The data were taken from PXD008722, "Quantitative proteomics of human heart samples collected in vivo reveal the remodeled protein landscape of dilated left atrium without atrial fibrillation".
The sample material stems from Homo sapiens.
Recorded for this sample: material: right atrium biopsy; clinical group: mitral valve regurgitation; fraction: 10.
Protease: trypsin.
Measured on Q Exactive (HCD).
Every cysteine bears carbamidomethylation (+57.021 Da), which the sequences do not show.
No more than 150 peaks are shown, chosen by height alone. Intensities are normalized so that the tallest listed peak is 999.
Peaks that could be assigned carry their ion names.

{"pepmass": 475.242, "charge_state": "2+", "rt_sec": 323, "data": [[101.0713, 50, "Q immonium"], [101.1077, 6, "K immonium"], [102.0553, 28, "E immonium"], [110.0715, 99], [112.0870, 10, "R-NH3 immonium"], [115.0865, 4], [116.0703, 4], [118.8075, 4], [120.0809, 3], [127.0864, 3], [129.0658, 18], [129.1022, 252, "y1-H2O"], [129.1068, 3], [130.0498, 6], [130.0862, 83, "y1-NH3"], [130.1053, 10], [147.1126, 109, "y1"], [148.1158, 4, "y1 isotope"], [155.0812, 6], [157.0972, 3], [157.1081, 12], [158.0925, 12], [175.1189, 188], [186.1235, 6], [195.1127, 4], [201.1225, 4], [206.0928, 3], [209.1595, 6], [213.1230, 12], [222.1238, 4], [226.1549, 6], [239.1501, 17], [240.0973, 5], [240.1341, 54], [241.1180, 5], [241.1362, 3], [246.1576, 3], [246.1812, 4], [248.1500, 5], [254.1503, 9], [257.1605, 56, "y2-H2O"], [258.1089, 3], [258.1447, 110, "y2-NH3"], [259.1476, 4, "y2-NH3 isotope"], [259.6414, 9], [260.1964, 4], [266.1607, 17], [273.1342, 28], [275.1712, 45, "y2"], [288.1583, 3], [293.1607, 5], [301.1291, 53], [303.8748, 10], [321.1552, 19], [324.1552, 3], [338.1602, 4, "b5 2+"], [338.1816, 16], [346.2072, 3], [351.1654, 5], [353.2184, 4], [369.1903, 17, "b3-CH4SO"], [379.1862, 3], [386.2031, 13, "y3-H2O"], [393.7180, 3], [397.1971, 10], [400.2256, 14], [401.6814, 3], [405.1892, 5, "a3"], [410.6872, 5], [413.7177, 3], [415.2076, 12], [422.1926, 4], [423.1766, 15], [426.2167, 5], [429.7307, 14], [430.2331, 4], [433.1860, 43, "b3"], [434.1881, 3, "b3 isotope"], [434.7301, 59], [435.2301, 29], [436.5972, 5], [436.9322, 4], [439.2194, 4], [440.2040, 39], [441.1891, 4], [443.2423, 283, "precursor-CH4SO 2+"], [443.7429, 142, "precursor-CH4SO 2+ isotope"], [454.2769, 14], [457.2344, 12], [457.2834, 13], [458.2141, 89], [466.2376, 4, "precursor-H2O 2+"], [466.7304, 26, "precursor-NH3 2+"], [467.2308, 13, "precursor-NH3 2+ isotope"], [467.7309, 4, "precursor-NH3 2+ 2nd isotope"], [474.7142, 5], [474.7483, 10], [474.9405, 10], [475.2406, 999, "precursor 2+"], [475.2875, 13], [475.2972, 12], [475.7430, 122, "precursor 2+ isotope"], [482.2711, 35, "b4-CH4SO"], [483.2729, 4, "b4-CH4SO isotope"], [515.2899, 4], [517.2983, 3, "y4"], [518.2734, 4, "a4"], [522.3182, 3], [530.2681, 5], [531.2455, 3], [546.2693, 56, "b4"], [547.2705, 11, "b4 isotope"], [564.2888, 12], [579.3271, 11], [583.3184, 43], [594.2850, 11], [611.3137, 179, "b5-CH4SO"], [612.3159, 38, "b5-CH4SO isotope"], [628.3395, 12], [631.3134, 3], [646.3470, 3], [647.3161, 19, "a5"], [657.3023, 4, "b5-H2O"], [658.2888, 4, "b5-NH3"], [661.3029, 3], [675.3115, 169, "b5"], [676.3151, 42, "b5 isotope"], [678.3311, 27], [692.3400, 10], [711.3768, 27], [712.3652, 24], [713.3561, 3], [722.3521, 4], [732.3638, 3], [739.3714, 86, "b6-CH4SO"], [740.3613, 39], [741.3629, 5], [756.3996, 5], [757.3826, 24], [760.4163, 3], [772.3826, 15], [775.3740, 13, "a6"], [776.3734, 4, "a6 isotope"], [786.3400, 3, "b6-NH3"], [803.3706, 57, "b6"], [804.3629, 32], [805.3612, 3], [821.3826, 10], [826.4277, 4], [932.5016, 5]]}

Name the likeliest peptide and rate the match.
RM(ox)ELEQK
Confidence: near certain, 99%